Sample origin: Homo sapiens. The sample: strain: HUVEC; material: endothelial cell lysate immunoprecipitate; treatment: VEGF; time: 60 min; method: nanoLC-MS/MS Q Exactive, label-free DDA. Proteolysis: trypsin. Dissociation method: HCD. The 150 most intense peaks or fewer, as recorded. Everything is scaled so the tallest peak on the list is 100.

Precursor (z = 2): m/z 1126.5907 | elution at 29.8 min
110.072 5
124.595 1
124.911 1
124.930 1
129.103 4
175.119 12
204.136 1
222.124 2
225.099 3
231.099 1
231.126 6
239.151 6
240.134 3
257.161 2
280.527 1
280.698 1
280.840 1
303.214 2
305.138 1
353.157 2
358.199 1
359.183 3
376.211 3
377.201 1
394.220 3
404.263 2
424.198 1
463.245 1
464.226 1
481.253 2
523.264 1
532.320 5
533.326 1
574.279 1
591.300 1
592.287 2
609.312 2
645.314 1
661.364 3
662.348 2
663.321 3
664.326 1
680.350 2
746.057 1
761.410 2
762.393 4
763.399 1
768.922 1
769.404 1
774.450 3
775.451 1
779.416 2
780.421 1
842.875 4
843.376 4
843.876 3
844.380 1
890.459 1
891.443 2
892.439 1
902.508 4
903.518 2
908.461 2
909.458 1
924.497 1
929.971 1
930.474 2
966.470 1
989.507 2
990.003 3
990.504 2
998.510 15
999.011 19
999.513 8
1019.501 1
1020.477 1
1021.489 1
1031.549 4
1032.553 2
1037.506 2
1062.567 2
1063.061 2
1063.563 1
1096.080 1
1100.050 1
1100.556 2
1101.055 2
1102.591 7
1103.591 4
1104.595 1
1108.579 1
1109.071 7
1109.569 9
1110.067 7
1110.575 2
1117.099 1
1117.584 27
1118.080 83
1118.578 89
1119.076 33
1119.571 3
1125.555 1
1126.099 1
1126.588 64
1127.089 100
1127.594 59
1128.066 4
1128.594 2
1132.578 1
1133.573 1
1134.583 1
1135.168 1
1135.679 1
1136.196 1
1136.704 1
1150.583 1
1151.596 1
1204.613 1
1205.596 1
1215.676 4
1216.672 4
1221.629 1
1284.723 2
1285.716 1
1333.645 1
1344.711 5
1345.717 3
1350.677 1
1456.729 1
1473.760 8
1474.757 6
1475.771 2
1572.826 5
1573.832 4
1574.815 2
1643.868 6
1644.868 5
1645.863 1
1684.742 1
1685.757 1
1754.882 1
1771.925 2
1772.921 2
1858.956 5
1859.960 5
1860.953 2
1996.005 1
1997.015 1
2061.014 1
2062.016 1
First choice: QKHSQAVEELAEQLEQTKR
Match confidence: secure
Mods: none | Monoisotopic mass: 2251.1557 Da | Precursor mass error: +5.0 ppm | Intensity explained: 87% | Backbone bonds with an ion: 18 of 18 | Residues whose order the peaks leave open: none
Matched peaks: 1127.089 -> parent²⁺ M+1, 1118.578 -> parent-NH3²⁺ M+1, 1118.080 -> parent-NH3²⁺, 1126.588 -> parent²⁺, 1127.594 -> parent²⁺ M+2, 1119.076 -> parent-NH3²⁺ M+2, 1117.584 -> parent-H2O²⁺, 999.011 -> y17²⁺ M+1, 998.510 -> y17²⁺, 175.119 -> y1, 999.513 -> y17²⁺ M+2, 1473.760 -> y12, 1102.591 -> y9, 1474.757 -> y12 M+1, 1643.868 -> y14, 239.151 -> b2-H2O, 1572.826 -> y13, 1858.956 -> y16, 1859.960 -> y16 M+1, 1644.868 -> y14 M+1, 110.072 -> immonium H, 1344.711 -> y11, 532.320 -> y4, 902.508 -> y7, 1215.676 -> y10, 1573.832 -> y13 M+1, 1031.549 -> y8, 762.393 -> b7-NH3, 1103.591 -> y9 M+1, 1216.672 -> y10 M+1, 1345.717 -> y11 M+1, 663.321 -> b6-NH3, 661.364 -> y5, 1119.571 -> parent-NH3²⁺ M+3, 990.003 -> y17-NH3²⁺, 225.099 -> internal HS, 774.450 -> y6, 394.220 -> b3, 376.211 -> b3-H2O, 240.134 -> b2-NH3, 404.263 -> y3, 1772.921 -> y15 M+1, 680.350 -> b6, 592.287 -> b5-NH3, 1771.925 -> y15, 1860.953 -> y16 M+2, 481.253 -> b4, 779.416 -> b7, 609.312 -> b5, 303.214 -> y2, 989.507 -> y17-H2O²⁺, 1032.553 -> y8 M+1, 761.410 -> b7-H2O, 1063.061 -> y18²⁺ M+1, 1475.771 -> y12 M+2, 990.504 -> y17-NH3²⁺ M+1, 257.161 -> b2, 891.443 -> b8-NH3, 903.518 -> y7 M+1, 1062.567 -> y18²⁺, 353.157 -> internal HSQ, 908.461 -> b8, 1037.506 -> b9, 591.300 -> b5-H2O, 1133.573 -> b10-NH3, 533.326 -> y4 M+1, 1020.477 -> b9-NH3, 1997.015 -> y17 M+1, 464.226 -> b4-NH3, 890.459 -> b8-H2O, 1104.595 -> y9 M+2, 1150.583 -> b10, 1645.863 -> y14 M+2, 2061.014 -> b18-NH3, 664.326 -> b6-NH3 M+1, 463.245 -> b4-H2O, 1019.501 -> b9-H2O, 1333.645 -> b12-NH3, 1134.583 -> b10-NH3 M+1, 1996.005 -> y17, 424.198 -> internal HSQA, 1221.629 -> b11, 1754.882 -> y15-NH3, 780.421 -> b7 M+1, 763.399 -> b7-NH3 M+1, 1021.489 -> b9-NH3 M+1, 775.451 -> y6 M+1, 909.458 -> b8 M+1, 1132.578 -> b10-H2O, 2062.016 -> b18-NH3 M+1, 1350.677 -> b12, 892.439 -> b8-NH3 M+1, 1063.563 -> y18²⁺ M+2, 1456.729 -> y12-NH3, 966.470 -> b17-H2O²⁺